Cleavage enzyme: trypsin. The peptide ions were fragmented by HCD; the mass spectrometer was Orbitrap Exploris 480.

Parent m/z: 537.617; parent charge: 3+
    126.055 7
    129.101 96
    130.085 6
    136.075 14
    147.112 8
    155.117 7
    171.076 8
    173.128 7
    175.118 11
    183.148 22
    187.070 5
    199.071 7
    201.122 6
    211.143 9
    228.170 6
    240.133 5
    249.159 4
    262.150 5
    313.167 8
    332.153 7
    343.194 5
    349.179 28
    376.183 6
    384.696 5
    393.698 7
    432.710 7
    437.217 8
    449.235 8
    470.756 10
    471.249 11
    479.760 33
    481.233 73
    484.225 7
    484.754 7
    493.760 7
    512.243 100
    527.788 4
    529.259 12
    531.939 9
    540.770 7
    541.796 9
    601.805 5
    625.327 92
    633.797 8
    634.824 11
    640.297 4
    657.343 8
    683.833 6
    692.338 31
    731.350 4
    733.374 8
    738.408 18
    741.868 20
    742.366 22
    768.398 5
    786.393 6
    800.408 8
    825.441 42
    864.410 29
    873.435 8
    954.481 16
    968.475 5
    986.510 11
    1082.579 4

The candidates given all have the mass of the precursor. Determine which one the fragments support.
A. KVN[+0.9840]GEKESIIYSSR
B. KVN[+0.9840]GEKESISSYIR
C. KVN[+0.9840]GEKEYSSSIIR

A (KVN[+0.9840]GEKESIIYSSR).

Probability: 99%
Matched peaks: 136.075: imm. Y | 173.128: int SI-CO | 175.118: y1 | 187.070: int GE | 201.122: int SI | 211.143: b2-NH3 | 228.170: b2 | 262.150: y2 | 313.167: y5 2+ | 332.153: y3-NH3 | 343.194: b3 | 349.179: y3 | 384.696: b7-H2O 2+ | 393.698: b7 2+ | 437.217: b8 2+ | 484.754: b9-H2O 2+ | 493.760: b9 2+ | 512.243: y4 | 529.259: b5 | 531.939: prec-NH3 3+ | 541.796: y9 2+ | 625.327: y5 | 634.824: y11 2+ | 692.338: y12 2+ | 738.408: y6 | 741.868: y13 2+ | 742.366: y13 2+ isotope | 786.393: b7 | 825.441: y7 | 873.435: b8 | 954.481: y8 | 986.510: b9 | 1082.579: y9